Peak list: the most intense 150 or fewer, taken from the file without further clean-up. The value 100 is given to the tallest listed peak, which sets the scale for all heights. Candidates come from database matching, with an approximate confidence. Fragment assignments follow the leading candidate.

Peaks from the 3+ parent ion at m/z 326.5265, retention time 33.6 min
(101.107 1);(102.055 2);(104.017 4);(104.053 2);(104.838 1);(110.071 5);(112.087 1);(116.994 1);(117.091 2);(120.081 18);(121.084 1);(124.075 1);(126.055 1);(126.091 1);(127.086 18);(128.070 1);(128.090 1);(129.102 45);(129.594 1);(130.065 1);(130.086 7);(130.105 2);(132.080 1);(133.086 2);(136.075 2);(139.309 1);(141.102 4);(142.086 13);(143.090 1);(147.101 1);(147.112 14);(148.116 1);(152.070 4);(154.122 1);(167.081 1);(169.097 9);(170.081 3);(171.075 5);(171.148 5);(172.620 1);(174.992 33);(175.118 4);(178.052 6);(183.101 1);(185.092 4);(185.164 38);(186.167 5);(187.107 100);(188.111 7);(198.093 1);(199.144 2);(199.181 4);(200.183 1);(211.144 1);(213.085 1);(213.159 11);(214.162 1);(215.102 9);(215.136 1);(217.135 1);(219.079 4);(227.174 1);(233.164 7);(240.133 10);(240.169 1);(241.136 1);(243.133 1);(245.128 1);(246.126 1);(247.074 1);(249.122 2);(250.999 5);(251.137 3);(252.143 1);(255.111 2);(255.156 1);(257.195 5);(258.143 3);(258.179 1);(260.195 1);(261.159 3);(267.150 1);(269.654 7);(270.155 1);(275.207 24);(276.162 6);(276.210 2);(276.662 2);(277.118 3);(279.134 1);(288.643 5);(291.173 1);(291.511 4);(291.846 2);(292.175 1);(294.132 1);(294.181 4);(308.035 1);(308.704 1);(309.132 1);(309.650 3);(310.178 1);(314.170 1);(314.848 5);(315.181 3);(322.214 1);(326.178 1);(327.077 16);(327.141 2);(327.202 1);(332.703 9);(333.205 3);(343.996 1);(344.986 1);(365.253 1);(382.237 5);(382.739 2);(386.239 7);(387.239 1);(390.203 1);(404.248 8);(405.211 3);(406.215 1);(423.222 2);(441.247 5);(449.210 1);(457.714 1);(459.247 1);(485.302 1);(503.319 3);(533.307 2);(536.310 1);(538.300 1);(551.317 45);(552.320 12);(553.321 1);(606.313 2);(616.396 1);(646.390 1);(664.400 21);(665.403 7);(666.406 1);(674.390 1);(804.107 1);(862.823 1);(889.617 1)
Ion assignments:
imm(K): 101.107
imm(E): 102.055
imm(F): 120.081
imm(F) 13C: 121.084
y(1)-H2O+: 129.102
y(2)-NH3++: 129.594
y(1)-NH3+: 130.086
y(1)+: 147.112
y(1)+ 13C: 148.116
int VV-CO: 171.148
int VL-CO: 185.164
int VL-CO 13C: 186.167
a(2)+: 187.107
a(2)+ 13C: 188.111
int VV: 199.144
int VL: 213.159
int VL 13C: 214.162
b(2)+: 215.102
int LF-CO: 233.164
int EK-H2O: 240.133
int EK-H2O 13C: 241.136
int FE-CO: 249.122
y(2)-H2O+: 257.195
int EK: 258.143
y(2)-NH3+: 258.179
int LF: 261.159
y(2)+: 275.207
y(4)++: 276.162
y(2)+ 13C: 276.210
y(4)++ 13C: 276.662
int FE: 277.118
b(3)+: 314.170
y(5)++: 332.703
y(5)++ 13C: 333.205
y(6)++: 382.237
y(6)++ 13C: 382.739
y(3)-H2O+: 386.239
y(3)-H2O+ 13C: 387.239
int LFE: 390.203
y(3)+: 404.248
int FEK: 405.211
int FEK 13C: 406.215
y(4)-H2O+: 533.307
y(4)+: 551.317
y(4)+ 13C: 552.320
y(4)+ 13C2: 553.321
y(5)-H2O+: 646.390
y(5)+: 664.400
y(5)+ 13C: 665.403
y(5)+ 13C2: 666.406
Candidate: DVVLFEKK - 0.99
PTMs: none
Formula: C46H76N10O13
Precursor error: -1.7 ppm
Intensity explained: 66%
Species: Homo sapiens
Residues whose order the peaks leave open: D1-V2

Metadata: Derived from Homo sapiens. Recorded for this sample: material: ejaculated spermatozoa. Proteins were cut into peptides with trypsin. Peptides were fragmented with HCD.